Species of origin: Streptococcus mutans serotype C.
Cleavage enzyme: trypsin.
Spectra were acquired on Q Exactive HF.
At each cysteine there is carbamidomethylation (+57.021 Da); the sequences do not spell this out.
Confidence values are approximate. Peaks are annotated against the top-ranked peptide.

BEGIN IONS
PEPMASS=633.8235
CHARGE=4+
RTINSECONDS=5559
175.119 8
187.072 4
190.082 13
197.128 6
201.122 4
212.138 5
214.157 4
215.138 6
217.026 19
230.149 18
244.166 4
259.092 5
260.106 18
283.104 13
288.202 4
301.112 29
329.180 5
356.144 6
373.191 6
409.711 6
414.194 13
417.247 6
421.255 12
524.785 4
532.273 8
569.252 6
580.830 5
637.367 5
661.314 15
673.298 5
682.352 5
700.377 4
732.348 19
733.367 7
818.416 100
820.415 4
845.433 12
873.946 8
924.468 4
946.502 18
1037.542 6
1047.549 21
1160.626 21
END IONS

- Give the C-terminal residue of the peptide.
  It is arginine (R).

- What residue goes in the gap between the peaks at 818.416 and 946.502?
  A gap of 128.086 fits lysine (K), residue mass 128.095.

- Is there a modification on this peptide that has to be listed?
  The answer is no.

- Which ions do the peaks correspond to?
  175.119 is y1; 421.255 is y3; 818.416 is y7; 409.711 is y7^2+; 946.502 is y8; 1047.549 is y9; 1160.626 is y10; 580.830 is y10^2+; 637.367 is y11^2+; 845.433 is y15^2+; 873.946 is y16^2+; 301.112 is b3; 414.194 is b4; 673.298 is b6; 283.104 is b3-18; 187.072 is internal GE; 197.128 is internal LT-18; 212.138 is internal TK-18; 215.138 is internal LT; 230.149 is internal TK; 259.092 is internal EE; 260.106 is internal MQ; 329.180 is internal IGTG; 373.191 is internal QIM

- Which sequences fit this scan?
  #1 DGQIMQIGTGEEILTKPANDFVR [very high]
Likely also present: VLEENLPEEIAEDEIR (3+), giving 288.202 is y2; 417.247 is y3; 532.273 is y4; 661.314 is y5; 732.348 is y6; 924.468 is b8